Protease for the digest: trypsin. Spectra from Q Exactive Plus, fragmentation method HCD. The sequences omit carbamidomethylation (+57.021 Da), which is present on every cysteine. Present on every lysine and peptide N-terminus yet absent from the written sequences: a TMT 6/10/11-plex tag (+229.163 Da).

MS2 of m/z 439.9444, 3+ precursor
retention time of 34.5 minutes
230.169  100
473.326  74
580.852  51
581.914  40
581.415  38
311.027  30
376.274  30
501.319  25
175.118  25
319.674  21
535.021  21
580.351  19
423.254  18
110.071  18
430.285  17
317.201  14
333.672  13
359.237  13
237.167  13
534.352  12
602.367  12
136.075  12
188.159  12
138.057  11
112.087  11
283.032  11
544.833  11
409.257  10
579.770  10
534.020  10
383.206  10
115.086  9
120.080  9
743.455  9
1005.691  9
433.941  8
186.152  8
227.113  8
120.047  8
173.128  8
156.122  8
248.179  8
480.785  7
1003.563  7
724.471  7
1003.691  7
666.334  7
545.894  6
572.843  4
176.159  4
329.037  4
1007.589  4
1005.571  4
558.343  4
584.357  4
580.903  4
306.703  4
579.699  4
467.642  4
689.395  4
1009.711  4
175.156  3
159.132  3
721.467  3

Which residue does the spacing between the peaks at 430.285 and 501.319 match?
Between the peaks lies a gap of 71.034, matching alanine (A), for which the residue mass is 71.037.

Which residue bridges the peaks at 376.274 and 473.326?
The gap equals 97.052 and corresponds to proline (P), which has a residue mass of 97.053.

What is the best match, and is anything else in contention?
SLATSRPK
How sure: 0.99

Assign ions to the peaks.
Imm-R-NH3 112.087 | intact tag 230.169 | y2++ 237.167 | y3-NH3++ 306.703 | b1 317.201 | y1 376.274 | y5++ 409.257 | b6++ 423.254 | b2 430.285 | p-H2O+++ 433.941 | y2 473.326 | b3 501.319 | b4-H2O 584.357 | b4 602.367 | b5 689.395

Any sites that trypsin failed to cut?
None were missed.

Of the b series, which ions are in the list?
b1, b2, b3, b4, b5 and b6.

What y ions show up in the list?
y1, y2 and y5.